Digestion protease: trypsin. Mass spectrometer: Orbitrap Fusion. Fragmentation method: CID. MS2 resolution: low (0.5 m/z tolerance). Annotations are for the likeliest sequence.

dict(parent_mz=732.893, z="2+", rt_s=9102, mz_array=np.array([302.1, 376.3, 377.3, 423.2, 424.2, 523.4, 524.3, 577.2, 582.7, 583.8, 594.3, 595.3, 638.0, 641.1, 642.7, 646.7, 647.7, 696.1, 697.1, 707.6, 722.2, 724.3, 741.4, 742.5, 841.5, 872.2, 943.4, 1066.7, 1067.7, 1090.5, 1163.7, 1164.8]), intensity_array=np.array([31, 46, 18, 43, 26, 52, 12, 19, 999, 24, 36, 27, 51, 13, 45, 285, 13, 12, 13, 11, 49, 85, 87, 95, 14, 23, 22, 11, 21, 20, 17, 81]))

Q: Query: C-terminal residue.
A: Residue: lysine (K).

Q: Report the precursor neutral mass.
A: A neutral mass of 1463.771 Da follows from (m/z − 1.00728) × 2.

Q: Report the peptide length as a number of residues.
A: Residue count: 10.

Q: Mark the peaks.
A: 376.3 (y1 +K(+229.16)), 523.4 (y2 +F), 594.3 (y3 +A), 741.4 (y4 +F), 582.7 (y8++), 646.7 (y9++ +Q), 302.1 (b2 +(+42.01)-MQ), 724.3 (b6), 524.3 (y2 isotope)

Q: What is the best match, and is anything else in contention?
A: {"(+42.01)-MQPPEVFAFK(+229.16)": 0.99}